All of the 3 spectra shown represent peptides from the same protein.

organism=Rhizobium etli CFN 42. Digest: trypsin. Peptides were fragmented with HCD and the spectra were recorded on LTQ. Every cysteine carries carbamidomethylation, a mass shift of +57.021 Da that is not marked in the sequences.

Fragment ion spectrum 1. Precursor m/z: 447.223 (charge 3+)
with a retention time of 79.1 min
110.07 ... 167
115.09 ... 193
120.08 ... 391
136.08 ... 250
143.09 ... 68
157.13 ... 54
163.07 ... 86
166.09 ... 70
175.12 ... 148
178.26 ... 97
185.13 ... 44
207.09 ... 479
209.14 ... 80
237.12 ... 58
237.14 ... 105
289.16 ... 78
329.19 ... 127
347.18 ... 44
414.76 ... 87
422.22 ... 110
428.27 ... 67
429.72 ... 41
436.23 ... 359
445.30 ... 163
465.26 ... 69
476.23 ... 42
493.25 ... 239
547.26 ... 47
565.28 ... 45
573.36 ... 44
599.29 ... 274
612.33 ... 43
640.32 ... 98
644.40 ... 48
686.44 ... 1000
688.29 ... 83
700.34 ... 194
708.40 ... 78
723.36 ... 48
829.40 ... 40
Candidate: HVQGAFTYFNR
Estimated probability: 0.99
Close rivals: none
Ions assigned: y1 +R 175.12; y2 +N 289.16; y3 +F 436.23; y4 +Y 599.29; y5 +T 700.34; b2 +HV 237.14; b4 +QG 422.22; b5 +A 493.25; b6 +F 640.32; y6-H2O 829.40; b3-H2O 347.18; b5-NH3 476.23; b7-H2O 723.36; a2 209.14; a5 465.26; a6 612.33; immonium H 110.07; immonium F 120.08; immonium Y 136.08

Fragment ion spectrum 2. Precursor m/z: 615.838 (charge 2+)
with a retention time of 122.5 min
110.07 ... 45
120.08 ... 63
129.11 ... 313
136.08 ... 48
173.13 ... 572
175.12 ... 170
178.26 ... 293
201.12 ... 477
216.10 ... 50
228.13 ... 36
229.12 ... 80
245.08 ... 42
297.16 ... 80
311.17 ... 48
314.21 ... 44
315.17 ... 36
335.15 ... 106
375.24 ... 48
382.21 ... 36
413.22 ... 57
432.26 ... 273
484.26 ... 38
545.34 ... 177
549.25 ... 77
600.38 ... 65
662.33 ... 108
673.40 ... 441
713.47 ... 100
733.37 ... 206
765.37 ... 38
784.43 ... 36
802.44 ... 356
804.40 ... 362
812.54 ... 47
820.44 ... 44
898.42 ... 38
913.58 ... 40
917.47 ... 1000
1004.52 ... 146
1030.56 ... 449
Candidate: SLIDEGAIGSLR
Estimated probability: 0.99
Close rivals: none
Ions assigned: y1 +R 175.12; y3 +SL 375.24; y4 +G 432.26; y5 +I 545.34; y7 +GA 673.40; y8 +E 802.44; y9 +D 917.47; y10 +I 1030.56; b2 +SL 201.12; b3 +I 314.21; y8-H2O 784.43; a2 173.13; internal ID 229.12; internal DE 245.08

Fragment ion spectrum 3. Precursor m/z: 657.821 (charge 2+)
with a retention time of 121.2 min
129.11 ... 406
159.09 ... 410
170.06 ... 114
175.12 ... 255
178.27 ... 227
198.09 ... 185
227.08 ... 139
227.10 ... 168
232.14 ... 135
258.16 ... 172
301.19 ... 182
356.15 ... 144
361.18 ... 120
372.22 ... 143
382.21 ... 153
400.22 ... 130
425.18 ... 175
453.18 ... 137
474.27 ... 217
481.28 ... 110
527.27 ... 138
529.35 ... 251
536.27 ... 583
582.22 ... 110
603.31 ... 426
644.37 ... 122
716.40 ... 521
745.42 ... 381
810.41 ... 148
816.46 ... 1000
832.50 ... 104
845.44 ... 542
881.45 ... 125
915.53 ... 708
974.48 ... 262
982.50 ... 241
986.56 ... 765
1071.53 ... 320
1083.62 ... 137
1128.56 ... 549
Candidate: WGPEEIELADR
Estimated probability: 0.99
Close rivals: none
Ions assigned: y1 +R 175.12; y3 +AD 361.18; y4 +L 474.27; y5 +E 603.31; y6 +I 716.40; y7 +E 845.44; y8 +E 974.48; y9 +P 1071.53; y9^2+ 536.27; y10 +G 1128.56; y9-H2O^2+ 527.27; internal PEE 356.15; immonium W 159.09
Likely interfering peptide: GTGLAVATDGLALR, charge 2, m/z 657.87; its peaks: b5 400.22; y5 529.35; y6 644.37; y7 745.42; y8 816.46; y9 915.53; y10 986.56

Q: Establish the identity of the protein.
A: Probable oxidoreductase protein (RHE_CH00272, Q2KDJ1).

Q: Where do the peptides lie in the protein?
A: SLIDEGAIGSLR (135-146), HVQGAFTYFNR (147-157), WGPEEIELADR (256-266).

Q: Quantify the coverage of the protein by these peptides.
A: Coverage 10% (34/328 residues).